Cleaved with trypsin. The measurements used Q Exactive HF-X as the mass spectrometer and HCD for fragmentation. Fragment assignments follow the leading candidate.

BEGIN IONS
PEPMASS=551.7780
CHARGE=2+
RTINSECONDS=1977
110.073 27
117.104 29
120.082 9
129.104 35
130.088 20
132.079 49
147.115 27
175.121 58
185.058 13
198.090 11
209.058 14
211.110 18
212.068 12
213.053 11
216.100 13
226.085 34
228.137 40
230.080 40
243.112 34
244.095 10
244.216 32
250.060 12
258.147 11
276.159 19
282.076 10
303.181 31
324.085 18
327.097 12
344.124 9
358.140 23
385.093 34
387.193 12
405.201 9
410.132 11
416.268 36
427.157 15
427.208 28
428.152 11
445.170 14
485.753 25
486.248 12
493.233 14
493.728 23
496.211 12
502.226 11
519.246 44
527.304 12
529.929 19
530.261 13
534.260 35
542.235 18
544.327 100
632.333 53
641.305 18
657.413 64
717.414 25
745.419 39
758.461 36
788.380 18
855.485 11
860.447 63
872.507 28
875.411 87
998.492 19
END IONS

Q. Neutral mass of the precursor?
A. It comes to 1101.541 Da, via (m/z − 1.00728) × 2.

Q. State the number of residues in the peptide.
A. It contains 9 residues.

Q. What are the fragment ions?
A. 129.104 y1-H2O+ | 130.088 y1-NH3+ | 147.115 y1+ | 226.085 b2-NH3+ | 243.112 b2+ | 258.147 y2-H2O+ | 276.159 y2+ | 358.140 b3+ | 387.193 y3-H2O+ | 405.201 y3+ | 485.753 y8-H2O++ | 486.248 y8-NH3++ | 502.226 y4-NH3+ | 519.246 y4+ | 632.333 y5+ | 745.419 y6+ | 860.447 y7+

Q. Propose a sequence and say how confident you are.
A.
* NQDILNEEK, 0.99
Probable co-eluting peptide: DNNTIQIQR (2+, m/z 551.30): 175.121 y1+ | 230.080 b2+ | 303.181 y2+ | 344.124 b3+ | 416.268 y3+ | 445.170 b4+ | 544.327 y4+ | 657.413 y5+ | 758.461 y6+ | 872.507 y7+